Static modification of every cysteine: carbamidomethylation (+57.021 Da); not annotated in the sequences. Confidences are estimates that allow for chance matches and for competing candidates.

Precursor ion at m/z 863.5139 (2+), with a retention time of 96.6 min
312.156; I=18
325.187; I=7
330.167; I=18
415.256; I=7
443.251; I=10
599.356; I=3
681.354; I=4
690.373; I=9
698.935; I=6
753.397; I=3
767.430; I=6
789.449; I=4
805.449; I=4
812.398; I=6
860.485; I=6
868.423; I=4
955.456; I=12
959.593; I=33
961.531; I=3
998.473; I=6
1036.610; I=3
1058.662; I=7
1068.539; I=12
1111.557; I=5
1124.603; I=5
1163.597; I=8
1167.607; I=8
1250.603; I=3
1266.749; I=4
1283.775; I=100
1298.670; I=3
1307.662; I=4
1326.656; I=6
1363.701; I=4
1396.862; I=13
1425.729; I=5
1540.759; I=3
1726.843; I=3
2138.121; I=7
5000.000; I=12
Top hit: ESIIPQVPLFQILTK
Assignment confidence: 0.90
Competing matches: none close
Modifications: none | Theoretical neutral mass: 1725.0077 Da | Precursor mass error: +3.2 ppm | Intensity explained: 60% | Residues whose order the peaks leave open: E1-I3, P5-Q6, P8-K15
Peak labels:
ion	m/z
b3-H2O	312.156
int PQV	325.187
b3	330.167
a4	415.256
b4	443.251
int PLFQI	599.356
y12++	698.935
b7	767.430
y8	959.593
y9	1058.662
y11-NH3	1266.749
y11	1283.775
y12	1396.862
Another precursor seems to contribute: AIICGVLWFDEVFR (2+), giving y6 812.398, y7 998.473, y8 1111.557, y12 1540.759

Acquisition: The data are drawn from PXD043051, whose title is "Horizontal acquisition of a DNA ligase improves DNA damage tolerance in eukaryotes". Sample source (organism): Adineta vaga. The protease here was trypsin. The measurements were made on timsTOF Pro.